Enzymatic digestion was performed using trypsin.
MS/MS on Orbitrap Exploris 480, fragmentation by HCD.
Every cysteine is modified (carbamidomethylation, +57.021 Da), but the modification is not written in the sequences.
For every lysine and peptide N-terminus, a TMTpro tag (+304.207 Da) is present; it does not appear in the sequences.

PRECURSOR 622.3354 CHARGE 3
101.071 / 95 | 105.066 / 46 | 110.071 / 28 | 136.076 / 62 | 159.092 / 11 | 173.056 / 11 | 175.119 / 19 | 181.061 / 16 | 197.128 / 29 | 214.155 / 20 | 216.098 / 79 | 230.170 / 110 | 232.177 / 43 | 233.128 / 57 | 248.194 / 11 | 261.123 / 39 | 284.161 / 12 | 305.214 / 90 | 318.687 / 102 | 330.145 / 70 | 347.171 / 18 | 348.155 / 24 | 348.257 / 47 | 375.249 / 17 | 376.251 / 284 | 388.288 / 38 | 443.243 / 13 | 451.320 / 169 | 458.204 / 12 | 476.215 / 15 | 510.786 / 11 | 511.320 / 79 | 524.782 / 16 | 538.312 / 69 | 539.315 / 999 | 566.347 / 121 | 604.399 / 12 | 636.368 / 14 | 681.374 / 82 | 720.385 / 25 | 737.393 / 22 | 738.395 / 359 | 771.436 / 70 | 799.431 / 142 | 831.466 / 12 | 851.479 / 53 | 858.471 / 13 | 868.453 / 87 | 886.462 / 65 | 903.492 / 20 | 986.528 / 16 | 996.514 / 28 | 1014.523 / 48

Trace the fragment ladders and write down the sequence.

Precursor: m/z 622.3354; charge: 3+; neutral mass: 1863.984 Da.

y series, reading in from the C-terminus, initial value water plus a proton (19.018):
y1 451.320: +432.302 = K(+304.21)
y2 566.347: +115.027 = D
y3 681.374: +115.027 = D
y4 738.395: +57.021 = G
y5 851.479: +113.084 = L/I
Delta (MH+ - last y): 1013.51 = a stretch that the mass alone does not identify

The b series is read from the N-terminus and starts from a proton (1.007):
b1 376.251: +375.244 = A with the terminal +304.21
b2 539.315: +163.064 = Y
b3 636.368: +97.053 = P
b4 799.431: +163.063 = Y
b5 886.462: +87.031 = S
b6 1014.523: +128.061 = Q

Peptide match AYPYSQIGDDK; calc. mass 1863.986 Da. The masses do not tell L from I, so that choice is not read from the ladders.

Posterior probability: 99%
Explained peaks:
immonium Q: 101.071
immonium Y: 136.076
internal GD: 173.056
internal SQ: 216.098
internal YP-CO: 233.128
internal YP: 261.123
tag ion: 305.214
internal PYS-H2O: 330.145
internal PYS: 348.155
a1: 348.257
b1: 376.251
y1: 451.320
internal PYSQ: 476.215
a2: 511.320
y7-H2O++: 524.782
b2: 539.315
y2: 566.347
b3: 636.368
y3: 681.374
y4-H2O: 720.385
y4: 738.395
a4: 771.436
b4: 799.431
y5: 851.479
a5: 858.471
b5-H2O: 868.453
b5: 886.462
a6: 986.528
b6-H2O: 996.514
b6: 1014.523